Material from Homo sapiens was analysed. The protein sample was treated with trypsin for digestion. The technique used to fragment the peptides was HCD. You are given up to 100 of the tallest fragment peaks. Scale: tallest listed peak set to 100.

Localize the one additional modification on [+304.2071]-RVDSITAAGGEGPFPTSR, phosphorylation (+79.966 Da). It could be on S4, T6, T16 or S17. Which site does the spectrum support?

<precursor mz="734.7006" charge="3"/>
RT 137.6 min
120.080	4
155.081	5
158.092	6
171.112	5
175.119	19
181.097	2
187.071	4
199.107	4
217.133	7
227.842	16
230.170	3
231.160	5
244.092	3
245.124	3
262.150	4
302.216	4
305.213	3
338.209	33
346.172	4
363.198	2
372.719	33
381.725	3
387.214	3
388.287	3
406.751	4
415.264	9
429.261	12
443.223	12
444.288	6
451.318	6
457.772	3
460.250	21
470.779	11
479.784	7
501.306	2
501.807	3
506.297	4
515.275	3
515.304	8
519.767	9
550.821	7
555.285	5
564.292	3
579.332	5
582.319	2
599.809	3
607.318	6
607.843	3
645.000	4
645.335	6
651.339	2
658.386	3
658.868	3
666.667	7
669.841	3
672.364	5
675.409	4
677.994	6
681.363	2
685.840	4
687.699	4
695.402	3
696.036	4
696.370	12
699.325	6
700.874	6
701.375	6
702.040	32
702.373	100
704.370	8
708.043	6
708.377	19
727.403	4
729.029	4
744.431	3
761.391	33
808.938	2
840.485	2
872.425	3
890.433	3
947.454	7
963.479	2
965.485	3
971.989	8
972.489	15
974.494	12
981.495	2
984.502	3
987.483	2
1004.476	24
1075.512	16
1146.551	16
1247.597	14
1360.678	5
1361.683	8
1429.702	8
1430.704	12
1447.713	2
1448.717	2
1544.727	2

The modification resides on S4; written in full, [+304.2071]-RVDS[+79.9663]ITAAGGEGPFPTSR. For y_13 at 1247.597 and y_14 at 1360.678, S4 gives a match and placement on T6 gives none. y_4 at 460.250, y_7 at 761.391 and y_10 at 1004.476: consistent with S4, not with T16. Compatible with y_4 at 460.250, y_7 at 761.391 and y_10 at 1004.476: S4. Not compatible: S17.

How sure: near certain, 99%
Fragment ions:
120.08: immonium F
155.08: GP internal
158.09: y_1-NH3
171.11: PT-CO internal
175.12: y_1
181.10: PT-H2O internal
187.07: GE internal
199.11: PT internal
231.16: b_1²⁺
244.09: GGE internal
245.12: y_2-NH3
262.15: y_2
305.21: whole tag
338.21: b_3²⁺
346.17: y_3-NH3
363.20: y_3
372.72: b_4-H3PO4²⁺
429.26: b_5-H3PO4²⁺
443.22: y_4-NH3
460.25: y_4
479.78: b_6-H3PO4²⁺
515.30: b_7-H3PO4²⁺
519.77: b_6-H2O²⁺
550.82: b_8-H3PO4²⁺
555.29: b_7-H2O²⁺
564.29: b_7²⁺
579.33: b_9-H3PO4²⁺
599.81: b_8²⁺
607.32: y_5
607.84: b_10-H3PO4²⁺
658.39: b_3-NH3
672.36: b_11-H3PO4²⁺
675.41: b_3
700.87: b_12-H3PO4²⁺
701.38: b_12-H3PO4²⁺ iso1
702.04: parent-H3PO4³⁺
704.37: y_6
729.03: parent-NH3³⁺
744.43: b_4-H3PO4
761.39: y_7
872.43: y_8-H2O
890.43: y_8
947.45: y_9
1004.48: y_10
1075.51: y_11
1146.55: y_12
1247.60: y_13
1360.68: y_14
1361.68: y_14 iso1
1429.70: y_15-H3PO4
1430.70: y_15-H3PO4 iso1
1544.73: y_16-H3PO4